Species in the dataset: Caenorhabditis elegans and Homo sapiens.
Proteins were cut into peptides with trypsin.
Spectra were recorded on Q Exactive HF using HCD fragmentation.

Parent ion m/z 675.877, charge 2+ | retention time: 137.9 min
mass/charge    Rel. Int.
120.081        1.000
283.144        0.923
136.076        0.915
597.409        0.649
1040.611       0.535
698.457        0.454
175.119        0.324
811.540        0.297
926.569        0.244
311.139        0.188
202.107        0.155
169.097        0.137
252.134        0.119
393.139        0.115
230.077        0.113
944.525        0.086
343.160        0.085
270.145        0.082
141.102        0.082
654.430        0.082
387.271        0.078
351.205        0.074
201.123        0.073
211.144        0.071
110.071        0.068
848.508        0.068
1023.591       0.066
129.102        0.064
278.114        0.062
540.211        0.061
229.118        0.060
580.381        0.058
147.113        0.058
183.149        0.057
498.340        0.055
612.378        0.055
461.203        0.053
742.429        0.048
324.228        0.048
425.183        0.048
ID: FYNDLTPILVR, probability 99%
Modified residues: none | Elemental formula: C64H99N15O17 | Calculated monoisotopic mass: 1349.7343 Da | Intensity explained: 84% | Backbone bonds with an ion: 7 of 10 | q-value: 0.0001 | Organism: Caenorhabditis elegans | Precursor neutral mass: 1349.739 Da
Ions assigned:
- 175.12: y1
- 387.27: y3
- 597.41: y5
- 698.46: y6
- 811.54: y7
- 926.57: y8
- 1040.61: y9
- 311.14: b2
- 425.18: b3
- 540.21: b4
- 580.38: y5-NH3
- 1023.59: y9-NH3
- 283.14: a2
- 183.15: internal PI-CO
- 201.12: internal DL-CO
- 211.14: internal PI
- 229.12: internal DL
- 230.08: internal ND
- 278.11: internal YN
- 324.23: internal PIL
- 343.16: internal NDL
- 393.14: internal YND
- 120.08: Imm-F
- 136.08: Imm-Y